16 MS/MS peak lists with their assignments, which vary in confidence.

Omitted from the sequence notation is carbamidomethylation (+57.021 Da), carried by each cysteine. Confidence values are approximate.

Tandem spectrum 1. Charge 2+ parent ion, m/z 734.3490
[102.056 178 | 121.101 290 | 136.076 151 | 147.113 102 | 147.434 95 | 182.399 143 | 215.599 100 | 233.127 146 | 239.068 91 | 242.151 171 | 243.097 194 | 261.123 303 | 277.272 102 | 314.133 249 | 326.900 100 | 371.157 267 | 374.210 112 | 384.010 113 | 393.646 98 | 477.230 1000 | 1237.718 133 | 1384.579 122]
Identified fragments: no assignments
Best candidate: unknown

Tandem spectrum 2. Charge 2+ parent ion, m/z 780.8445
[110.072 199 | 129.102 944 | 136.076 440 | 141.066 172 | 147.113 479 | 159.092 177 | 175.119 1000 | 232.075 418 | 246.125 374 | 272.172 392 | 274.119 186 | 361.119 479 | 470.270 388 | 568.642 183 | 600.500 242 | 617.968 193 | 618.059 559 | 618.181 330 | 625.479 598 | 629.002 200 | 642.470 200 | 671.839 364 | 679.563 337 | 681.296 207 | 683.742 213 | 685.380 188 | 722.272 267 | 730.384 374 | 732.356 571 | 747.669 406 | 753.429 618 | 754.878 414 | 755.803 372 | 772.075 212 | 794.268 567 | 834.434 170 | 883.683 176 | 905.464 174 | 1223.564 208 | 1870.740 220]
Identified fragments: 175.12 = y(1)+; 272.17 = y(2)+; 470.27 = y(4)+; 274.12 = b(2)+; 246.13 = a(2)+; 159.09 = immonium W
Best candidate: SWGNNQEM[Oxidation]QPTPR
Confidence in the match: 0.55
Not ruled out: CAEMYASSGQTVQK selected as M+1 - 0.20; none of these - 0.25

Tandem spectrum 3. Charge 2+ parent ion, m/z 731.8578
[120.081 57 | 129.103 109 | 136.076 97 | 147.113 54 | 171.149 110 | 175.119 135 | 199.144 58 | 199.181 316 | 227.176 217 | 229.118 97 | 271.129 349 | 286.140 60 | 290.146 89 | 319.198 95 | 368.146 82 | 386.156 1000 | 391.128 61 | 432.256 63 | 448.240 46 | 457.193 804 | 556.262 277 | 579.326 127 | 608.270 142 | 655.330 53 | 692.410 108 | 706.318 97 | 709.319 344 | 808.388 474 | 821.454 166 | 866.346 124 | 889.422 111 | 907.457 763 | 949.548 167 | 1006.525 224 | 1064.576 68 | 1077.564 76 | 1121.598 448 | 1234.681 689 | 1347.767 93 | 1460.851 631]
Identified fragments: no assignments
Best candidate: no peptide assigned

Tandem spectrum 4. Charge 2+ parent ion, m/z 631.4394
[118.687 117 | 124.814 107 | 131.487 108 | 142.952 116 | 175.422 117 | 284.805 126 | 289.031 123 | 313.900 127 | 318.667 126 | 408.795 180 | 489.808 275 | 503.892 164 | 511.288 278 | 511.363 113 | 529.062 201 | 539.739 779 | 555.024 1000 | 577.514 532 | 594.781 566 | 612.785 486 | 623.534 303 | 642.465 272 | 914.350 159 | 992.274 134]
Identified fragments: no assignments
Best candidate: not identified

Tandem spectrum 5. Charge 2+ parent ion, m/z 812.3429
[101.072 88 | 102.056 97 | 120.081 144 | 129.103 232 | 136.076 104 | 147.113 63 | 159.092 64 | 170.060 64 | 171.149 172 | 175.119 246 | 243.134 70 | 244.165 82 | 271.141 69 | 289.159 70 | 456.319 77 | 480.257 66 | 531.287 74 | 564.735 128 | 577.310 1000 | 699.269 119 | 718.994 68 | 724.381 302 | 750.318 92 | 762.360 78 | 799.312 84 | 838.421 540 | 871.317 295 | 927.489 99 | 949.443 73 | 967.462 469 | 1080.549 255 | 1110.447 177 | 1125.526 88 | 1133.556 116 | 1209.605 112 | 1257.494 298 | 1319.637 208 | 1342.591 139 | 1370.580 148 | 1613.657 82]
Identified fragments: no assignments
Best candidate: unassigned

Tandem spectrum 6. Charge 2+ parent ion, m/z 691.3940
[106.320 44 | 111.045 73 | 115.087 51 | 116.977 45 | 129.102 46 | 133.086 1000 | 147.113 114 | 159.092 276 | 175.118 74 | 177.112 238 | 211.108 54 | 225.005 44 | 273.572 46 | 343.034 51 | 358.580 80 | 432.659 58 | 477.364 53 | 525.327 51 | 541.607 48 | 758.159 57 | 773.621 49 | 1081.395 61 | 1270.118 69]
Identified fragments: no assignments
Best candidate: unidentified

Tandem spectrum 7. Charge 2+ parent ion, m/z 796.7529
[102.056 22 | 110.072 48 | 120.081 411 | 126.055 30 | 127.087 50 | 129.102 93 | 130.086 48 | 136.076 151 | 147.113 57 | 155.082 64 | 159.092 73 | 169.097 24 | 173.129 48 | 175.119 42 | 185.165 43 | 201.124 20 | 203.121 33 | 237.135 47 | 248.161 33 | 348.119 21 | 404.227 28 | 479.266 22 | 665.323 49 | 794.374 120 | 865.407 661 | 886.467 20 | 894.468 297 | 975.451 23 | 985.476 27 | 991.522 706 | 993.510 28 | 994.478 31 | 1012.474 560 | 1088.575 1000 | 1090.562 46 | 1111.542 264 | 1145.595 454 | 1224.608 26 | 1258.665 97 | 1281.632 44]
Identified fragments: no assignments
Best candidate: no reliable match

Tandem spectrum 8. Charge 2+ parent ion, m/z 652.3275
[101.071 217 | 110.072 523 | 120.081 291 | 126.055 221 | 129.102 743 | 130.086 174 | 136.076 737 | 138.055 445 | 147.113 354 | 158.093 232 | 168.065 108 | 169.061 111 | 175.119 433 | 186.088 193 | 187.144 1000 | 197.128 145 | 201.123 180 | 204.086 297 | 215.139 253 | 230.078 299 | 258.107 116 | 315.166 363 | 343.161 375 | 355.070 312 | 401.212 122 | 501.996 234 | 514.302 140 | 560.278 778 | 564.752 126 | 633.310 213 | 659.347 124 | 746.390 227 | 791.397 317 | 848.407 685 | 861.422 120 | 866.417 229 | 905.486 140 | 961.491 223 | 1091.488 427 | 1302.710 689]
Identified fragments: 175.12 = y(1)+; 401.21 = y(3)+; 514.30 = y(4)+; 186.09 = b(2)+; 169.06 = b(2)-NH3+; 158.09 = a(2)+; 101.07 = immonium Q
Best candidate: GQSSTTIDLPER
Confidence in the match: 0.65
Not ruled out: none of these - 0.35

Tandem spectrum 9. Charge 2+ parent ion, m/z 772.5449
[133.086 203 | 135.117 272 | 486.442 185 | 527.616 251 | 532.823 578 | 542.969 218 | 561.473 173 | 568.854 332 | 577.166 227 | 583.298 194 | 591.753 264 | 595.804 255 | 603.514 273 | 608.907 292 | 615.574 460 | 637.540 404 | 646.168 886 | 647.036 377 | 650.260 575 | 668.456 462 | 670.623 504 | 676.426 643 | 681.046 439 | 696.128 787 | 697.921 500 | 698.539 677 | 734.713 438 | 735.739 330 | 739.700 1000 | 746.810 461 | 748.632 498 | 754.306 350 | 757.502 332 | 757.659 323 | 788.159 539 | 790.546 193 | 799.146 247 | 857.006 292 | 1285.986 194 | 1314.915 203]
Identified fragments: no assignments
Best candidate: none found

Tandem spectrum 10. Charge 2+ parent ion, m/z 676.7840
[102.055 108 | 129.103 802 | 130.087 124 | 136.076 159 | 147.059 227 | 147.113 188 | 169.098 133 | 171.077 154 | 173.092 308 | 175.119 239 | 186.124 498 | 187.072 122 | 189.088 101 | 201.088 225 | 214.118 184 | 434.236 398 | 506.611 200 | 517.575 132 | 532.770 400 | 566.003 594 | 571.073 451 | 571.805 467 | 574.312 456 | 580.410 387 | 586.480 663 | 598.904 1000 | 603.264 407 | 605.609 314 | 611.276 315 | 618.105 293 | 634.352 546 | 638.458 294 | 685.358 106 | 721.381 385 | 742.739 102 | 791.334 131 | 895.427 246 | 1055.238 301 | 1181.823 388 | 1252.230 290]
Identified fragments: no assignments
Best candidate: none found

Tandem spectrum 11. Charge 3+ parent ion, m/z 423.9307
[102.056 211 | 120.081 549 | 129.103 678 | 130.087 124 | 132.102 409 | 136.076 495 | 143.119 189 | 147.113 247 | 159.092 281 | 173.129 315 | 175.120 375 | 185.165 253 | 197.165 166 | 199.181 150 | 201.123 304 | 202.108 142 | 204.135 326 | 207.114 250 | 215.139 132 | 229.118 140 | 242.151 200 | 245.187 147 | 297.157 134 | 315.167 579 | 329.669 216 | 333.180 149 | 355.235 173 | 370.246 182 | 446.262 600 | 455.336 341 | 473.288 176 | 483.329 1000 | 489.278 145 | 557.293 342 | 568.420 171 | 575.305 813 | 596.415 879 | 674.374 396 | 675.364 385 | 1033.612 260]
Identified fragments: no assignments
Best candidate: no confident match

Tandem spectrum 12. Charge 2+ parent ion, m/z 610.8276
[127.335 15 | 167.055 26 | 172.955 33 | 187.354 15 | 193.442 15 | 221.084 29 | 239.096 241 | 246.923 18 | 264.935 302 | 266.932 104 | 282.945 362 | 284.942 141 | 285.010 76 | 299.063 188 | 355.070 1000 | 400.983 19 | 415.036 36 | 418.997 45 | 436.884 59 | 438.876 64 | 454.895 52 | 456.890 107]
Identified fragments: no assignments
Best candidate: no confident match

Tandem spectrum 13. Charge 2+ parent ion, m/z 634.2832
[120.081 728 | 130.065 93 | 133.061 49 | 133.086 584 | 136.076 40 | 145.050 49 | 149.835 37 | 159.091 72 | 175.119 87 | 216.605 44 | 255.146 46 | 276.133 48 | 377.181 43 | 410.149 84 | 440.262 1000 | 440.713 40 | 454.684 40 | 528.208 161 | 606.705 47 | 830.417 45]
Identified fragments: no assignments
Best candidate: no reliable match

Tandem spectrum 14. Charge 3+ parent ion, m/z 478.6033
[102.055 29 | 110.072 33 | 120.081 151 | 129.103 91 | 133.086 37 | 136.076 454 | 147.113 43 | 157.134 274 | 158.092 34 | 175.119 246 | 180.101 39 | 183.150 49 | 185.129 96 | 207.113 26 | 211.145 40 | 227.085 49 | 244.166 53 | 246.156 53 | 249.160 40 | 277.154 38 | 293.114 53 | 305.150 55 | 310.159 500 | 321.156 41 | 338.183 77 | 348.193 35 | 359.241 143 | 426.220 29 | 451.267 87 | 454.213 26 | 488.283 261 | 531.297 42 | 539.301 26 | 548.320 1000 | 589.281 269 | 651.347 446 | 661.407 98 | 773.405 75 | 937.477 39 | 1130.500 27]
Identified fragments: no assignments
Best candidate: no confident match

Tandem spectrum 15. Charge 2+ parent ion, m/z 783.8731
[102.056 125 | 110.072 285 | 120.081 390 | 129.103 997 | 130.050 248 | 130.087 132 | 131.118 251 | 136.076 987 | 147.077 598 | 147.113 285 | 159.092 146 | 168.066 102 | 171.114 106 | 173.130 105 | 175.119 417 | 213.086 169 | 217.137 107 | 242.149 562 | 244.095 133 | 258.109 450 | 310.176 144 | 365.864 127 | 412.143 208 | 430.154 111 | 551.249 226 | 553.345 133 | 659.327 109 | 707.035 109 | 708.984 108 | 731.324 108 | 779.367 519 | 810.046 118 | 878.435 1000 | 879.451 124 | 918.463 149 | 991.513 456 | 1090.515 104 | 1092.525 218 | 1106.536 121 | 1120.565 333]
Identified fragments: no assignments
Best candidate: unassigned

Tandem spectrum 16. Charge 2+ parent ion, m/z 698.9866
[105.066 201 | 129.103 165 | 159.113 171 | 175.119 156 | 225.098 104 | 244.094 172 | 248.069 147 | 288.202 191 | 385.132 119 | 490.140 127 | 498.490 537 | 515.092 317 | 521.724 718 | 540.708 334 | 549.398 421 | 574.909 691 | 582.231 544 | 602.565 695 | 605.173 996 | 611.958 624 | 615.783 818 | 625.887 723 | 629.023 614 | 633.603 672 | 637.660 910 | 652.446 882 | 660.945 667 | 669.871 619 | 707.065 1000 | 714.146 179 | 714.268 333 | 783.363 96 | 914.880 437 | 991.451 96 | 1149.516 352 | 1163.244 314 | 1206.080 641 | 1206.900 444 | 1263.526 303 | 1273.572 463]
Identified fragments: no assignments
Best candidate: no peptide assigned

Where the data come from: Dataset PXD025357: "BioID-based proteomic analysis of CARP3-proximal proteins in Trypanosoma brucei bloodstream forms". The sample analysed here came from Trypanosoma brucei. BioID streptavidin enrichment; short SDS-PAGE single band, reduction, alkylation, in-gel trypsin digest; nanoLC C18 108 min gradient on Q Exactive, positive mode, top-12 data-dependent HCD. Digested with trypsin. The measurements were made on Q Exactive. Multiply charged fragments may be listed at their singly charged m/z, since the data were charge-deconvoluted.